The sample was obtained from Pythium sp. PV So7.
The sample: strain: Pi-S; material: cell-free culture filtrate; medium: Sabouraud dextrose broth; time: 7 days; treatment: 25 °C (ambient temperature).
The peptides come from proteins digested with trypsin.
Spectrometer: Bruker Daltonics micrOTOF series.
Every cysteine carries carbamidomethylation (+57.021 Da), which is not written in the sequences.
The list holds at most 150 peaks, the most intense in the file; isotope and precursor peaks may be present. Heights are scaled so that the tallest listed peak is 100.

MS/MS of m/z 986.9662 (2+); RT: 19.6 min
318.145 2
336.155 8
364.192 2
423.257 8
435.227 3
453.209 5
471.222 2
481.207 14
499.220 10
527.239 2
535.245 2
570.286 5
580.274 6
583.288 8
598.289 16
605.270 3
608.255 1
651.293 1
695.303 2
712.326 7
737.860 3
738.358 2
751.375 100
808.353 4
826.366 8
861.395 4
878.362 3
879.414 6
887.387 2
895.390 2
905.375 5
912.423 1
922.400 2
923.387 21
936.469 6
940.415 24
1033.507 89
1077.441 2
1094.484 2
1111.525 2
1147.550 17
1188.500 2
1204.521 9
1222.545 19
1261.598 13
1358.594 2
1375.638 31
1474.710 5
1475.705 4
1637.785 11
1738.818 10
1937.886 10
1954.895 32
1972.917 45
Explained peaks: 318.145 is b(3)-H2O, 336.155 is b(3), 423.257 is y(3), 471.222 is a(4), 481.207 is b(4)-H2O, 499.220 is b(4), 580.274 is b(5)-H2O, 583.288 is y(4), 598.289 is b(5), 605.270 is internal PACYL, 695.303 is b(6)-NH3, 712.326 is b(6), 737.860 is y(13)^2, 738.358 is y(13)^2 M+1, 751.375 is y(6), 808.353 is b(7)-H2O, 826.366 is b(7), 861.395 is y(15)-NH3^2, 912.423 is a(8), 922.400 is b(8)-H2O, 923.387 is b(8)-NH3, 936.469 is y(8), 940.415 is b(8), 1033.507 is y(9), 1077.441 is b(10)-NH3, 1094.484 is b(10), 1147.550 is y(10), 1204.521 is b(11)-H2O, 1222.545 is b(11), 1261.598 is y(11), 1358.594 is y(12)-NH3, 1375.638 is y(12), 1474.710 is y(13), 1475.705 is y(13) M+1, 1637.785 is y(14), 1738.818 is y(15), 1972.917 is precursor
Proposed sequence: AYTYVNNNPGQPACYLK (0.99)
Molecular formula: C88H129N23O27S; Share of listed intensity explained: 86%; From protein: Apple domain-containing protein (P43SY_011632, A0AAD5L558); Neutral mass: 1971.918 Da